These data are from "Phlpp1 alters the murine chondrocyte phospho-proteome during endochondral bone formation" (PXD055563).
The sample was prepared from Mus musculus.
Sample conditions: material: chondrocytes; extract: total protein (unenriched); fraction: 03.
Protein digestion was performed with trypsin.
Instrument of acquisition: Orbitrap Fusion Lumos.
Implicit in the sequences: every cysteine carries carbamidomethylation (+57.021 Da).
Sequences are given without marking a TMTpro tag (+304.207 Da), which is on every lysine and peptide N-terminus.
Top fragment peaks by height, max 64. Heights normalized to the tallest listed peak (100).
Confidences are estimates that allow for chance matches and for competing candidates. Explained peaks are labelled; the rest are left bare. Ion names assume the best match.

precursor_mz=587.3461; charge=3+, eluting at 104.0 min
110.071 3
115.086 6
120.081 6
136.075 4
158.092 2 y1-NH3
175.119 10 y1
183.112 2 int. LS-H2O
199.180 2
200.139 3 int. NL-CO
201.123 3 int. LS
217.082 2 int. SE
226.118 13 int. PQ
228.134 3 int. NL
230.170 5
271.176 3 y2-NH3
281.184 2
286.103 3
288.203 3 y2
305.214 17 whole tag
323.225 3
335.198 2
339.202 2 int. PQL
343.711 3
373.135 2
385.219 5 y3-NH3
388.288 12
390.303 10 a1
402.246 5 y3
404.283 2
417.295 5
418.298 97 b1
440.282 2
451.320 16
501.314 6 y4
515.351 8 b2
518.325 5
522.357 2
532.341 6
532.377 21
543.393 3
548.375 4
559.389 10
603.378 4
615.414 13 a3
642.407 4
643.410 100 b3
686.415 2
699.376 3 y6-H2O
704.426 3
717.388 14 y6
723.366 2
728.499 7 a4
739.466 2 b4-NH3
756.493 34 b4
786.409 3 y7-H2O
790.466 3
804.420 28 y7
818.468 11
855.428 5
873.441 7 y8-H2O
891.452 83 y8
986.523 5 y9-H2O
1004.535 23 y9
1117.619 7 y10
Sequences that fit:
* LPQLLSSESVNLR | 0.99
Modifications: only the fixed ones
Molecular formula: C71[13C]7H135N19[15N]2O24
Monoisotopic mass: 1759.0164 Da
Bond coverage: 11 of 12
Protein's organism: Mus musculus
Residues the ladder does not order: E8-S9